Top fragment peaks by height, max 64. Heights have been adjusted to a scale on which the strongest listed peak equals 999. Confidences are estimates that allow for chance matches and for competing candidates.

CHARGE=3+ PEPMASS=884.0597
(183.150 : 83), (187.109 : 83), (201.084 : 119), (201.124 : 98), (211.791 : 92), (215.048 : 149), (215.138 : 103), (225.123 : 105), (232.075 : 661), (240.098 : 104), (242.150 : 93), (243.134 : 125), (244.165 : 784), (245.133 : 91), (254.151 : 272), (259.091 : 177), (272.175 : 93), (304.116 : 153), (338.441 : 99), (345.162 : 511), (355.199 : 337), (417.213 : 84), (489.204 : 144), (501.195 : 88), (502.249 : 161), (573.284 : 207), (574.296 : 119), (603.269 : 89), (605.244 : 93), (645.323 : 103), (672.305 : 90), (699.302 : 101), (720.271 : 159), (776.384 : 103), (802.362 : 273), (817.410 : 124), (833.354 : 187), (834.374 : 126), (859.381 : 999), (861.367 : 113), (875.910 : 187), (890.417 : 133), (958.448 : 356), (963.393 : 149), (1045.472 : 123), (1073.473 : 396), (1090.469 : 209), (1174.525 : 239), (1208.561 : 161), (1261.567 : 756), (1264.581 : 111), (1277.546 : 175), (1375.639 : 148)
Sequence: AC(cam)LMEDIEQWLSTDVGNDAEEPK
Reliability: very high, 99%
Monoisotopic mass: 2649.1574 Da
Precursor mass error: -0.1 ppm
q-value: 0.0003
Explained peaks: y2 at 244.17; y3²⁺ at 187.11; y4 at 502.25; y5 at 573.28; y7 at 802.36; y8 at 859.38; y9 at 958.45; y10 at 1073.47; y11 at 1174.53; y12 at 1261.57; b2 at 232.08; b3 at 345.16; b5 at 605.24; b6 at 720.27; b7 at 833.35; b9 at 1090.47; y3-H2O at 355.20; int. LS at 201.12; int. IE-CO at 215.14; int. IE-H2O at 225.12; int. IE at 243.13; int. LM at 245.13; int. EE at 259.09; int. STD at 304.12; int. LMED at 489.20

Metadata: Taxon: Homo sapiens. Sample details: strain: HEK293T; material: cells; genotype: overexpression of GFP-USF2; treatment: GFP-Trap pull-down (bait GFP-USF2); extract: GFP-Trap eluate. The digesting enzyme was trypsin. Instrument and fragmentation method: Orbitrap Exploris 240, HCD.